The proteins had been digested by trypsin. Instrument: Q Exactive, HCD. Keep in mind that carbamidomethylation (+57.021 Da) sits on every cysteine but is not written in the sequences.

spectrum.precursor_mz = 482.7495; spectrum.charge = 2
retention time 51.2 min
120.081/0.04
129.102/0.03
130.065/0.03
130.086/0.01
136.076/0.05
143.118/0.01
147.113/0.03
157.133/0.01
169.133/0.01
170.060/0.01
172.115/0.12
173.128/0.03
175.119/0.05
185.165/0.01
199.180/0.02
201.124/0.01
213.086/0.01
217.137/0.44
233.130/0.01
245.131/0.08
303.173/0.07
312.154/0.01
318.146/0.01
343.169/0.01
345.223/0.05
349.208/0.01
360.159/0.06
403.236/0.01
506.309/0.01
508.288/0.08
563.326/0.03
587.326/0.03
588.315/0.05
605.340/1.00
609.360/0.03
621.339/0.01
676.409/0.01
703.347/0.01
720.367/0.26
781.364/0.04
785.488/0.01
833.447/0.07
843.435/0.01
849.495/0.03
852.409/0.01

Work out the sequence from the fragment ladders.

The precursor has m/z 482.7495 and charge 2+, which gives a neutral mass of 963.484 Da.

From a start of water plus a proton (19.018), the y ions read from the C-terminal end:
y1 175.119: +156.101 = R
y3 345.223: +170.104 = possibly A + V, or G + L/I
y4 508.288: +163.065 = Y
y5 605.340: +97.052 = P
y6 720.367: +115.027 = D
y7 833.447: +113.080 = L/I
MH+ - last y ion: 131.04 = M

The b-ion series, read from the N-terminus, with a start of 1.007 (one proton):
b2 245.131: +244.124 = possibly F + P, or L/I + M
b3 360.159: +115.028 = D

These steps get as far as MLDPY[170.104 Da]R, leaving the gaps open. Each L may be isoleucine.

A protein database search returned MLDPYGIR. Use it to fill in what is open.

GI weighs 170.106, for the gap of 170.104.
Calculated mass 963.485 Da; observed 963.484 Da.

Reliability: 99%
Marked peaks:
136.076,imm(Y)
175.119,y1
213.086,int. DP
217.137,a2
245.131,b2
303.173,y5(2+)
318.146,int. PYG
345.223,y3
360.159,b3
508.288,y4
588.315,y5-17
605.340,y5
703.347,y6-17
720.367,y6
833.447,y7